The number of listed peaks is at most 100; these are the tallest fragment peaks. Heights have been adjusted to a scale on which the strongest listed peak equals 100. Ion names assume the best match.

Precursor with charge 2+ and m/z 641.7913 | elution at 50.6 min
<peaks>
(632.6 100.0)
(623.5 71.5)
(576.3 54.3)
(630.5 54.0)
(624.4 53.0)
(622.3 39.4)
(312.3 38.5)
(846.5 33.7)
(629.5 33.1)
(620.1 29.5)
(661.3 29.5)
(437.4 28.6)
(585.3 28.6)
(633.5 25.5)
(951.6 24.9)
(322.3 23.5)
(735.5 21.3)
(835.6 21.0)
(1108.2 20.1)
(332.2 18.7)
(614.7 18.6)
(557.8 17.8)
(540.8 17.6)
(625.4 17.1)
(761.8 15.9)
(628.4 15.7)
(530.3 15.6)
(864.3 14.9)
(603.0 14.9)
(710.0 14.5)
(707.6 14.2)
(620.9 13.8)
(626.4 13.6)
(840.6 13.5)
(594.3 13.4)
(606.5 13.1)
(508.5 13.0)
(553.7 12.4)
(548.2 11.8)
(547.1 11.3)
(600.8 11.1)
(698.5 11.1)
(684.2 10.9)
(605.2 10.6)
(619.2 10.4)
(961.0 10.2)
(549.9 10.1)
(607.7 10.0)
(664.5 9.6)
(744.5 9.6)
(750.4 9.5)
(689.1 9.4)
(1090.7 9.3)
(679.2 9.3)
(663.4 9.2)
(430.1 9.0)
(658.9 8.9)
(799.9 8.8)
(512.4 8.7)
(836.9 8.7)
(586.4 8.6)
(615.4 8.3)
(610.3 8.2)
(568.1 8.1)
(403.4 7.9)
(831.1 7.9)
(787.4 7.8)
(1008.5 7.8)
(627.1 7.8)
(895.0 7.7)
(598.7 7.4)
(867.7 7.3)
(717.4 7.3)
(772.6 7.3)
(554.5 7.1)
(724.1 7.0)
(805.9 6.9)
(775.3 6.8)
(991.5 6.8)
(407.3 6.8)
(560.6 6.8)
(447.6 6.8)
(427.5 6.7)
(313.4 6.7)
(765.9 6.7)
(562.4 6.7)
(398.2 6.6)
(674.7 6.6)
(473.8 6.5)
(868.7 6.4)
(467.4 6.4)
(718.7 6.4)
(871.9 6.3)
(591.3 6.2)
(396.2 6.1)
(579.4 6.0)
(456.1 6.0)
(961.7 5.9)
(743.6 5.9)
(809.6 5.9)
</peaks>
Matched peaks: 322.3 -> y2 +FR; 437.4 -> y3 +D; 508.5 -> y4 +A; 622.3 -> y5 +N; 735.5 -> y6 +L; 951.6 -> y8 +SE; 549.9 -> y9++ +M(+15.99); 332.2 -> b3 +(+42.01)-AAM(+15.99); 548.2 -> b5 +SE; 661.3 -> b6 +L; 775.3 -> b7 +N; 846.5 -> b8 +A; 717.4 -> y6-H2O; 530.3 -> b5-H2O; 632.6 -> p-H2O++
Suggested sequence: (+42.01)-AAM(+15.99)SELNADFR, probability 0.99
PTMs: acetylation on the N-terminus and oxidation on M3; Theoretical neutral mass: 1281.5660 Da; Error: +1.6 ppm; Matched intensity: 25%; Bonds covered: 7 of 10; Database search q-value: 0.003

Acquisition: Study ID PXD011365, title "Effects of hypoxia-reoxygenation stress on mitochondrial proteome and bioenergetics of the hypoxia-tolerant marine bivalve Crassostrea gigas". Taxonomy: Magallana gigas. Sample details: material: gill mitochondria. Protein digestion was performed with trypsin. Note that fragmentation was by CID. The fragment scans are low resolution (about ±0.5 m/z).